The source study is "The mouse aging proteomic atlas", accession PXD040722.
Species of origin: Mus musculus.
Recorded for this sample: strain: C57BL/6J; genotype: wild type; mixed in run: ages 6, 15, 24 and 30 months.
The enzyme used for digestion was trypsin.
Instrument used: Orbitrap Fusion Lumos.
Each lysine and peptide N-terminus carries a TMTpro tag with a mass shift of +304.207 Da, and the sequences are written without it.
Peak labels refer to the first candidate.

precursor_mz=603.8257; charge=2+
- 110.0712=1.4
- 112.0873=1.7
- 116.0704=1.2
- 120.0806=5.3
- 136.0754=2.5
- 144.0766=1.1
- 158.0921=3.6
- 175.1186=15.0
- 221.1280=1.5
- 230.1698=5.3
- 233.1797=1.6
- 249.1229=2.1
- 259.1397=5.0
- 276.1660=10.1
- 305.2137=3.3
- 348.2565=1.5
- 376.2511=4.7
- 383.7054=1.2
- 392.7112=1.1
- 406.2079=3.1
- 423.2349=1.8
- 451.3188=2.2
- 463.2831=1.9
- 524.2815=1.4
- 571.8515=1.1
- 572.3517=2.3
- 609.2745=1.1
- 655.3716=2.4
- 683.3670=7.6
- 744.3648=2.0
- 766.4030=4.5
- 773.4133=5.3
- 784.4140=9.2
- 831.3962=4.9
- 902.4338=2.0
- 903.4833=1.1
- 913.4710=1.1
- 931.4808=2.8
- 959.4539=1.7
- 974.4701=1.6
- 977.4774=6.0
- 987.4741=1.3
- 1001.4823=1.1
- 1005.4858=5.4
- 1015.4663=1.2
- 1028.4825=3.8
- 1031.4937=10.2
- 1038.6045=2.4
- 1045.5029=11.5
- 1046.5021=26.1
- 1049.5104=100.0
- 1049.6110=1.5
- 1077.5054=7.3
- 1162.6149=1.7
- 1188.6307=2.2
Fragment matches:
mz,ion
175.12,y1
276.17,y2
423.23,y3
524.28,y4
744.36,y6
831.40,y7
376.25,b1
463.28,b2
683.37,b4
784.41,b5
931.48,b6
158.09,y1-NH3
259.14,y2-NH3
406.21,y3-NH3
766.40,b5-H2O
913.47,b6-H2O
348.26,a1
655.37,a4
903.48,a6
112.09,immonium R-NH3
120.08,immonium F
136.08,immonium Y
305.21,intact tag
Sequence: ASGYTFTR - very strong, 99%
PTMs: only the fixed ones; Chemical formula: C48[13C]7H84N12[15N]2O16; Error: +0.3 ppm; Matched intensity: 31%; Cleavages seen: 6 of 7; Protein match: MAb 106 heavy chain (HC, A0A0F7R1P3); Protein positions: 43-50; Observed mass: 1205.637 Da